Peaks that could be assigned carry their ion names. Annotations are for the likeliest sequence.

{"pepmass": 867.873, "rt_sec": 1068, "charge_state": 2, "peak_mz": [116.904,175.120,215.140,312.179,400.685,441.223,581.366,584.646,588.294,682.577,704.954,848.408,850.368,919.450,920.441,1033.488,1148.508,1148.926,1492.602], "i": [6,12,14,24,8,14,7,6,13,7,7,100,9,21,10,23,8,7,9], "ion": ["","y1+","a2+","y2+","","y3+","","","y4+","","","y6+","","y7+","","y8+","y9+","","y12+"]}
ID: IEDDNDNAPYFEHR (0.99)
Chemical formula: C74H103N21O28
Explained intensity: 78%
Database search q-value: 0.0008
Taxon: Homo sapiens
Residues the ladder does not order: I1-E2, D3-N5, P9-Y10

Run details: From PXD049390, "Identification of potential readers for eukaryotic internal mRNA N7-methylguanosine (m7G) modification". The sample was obtained from Homo sapiens. Protease: trypsin. Data acquired on Orbitrap Fusion Lumos.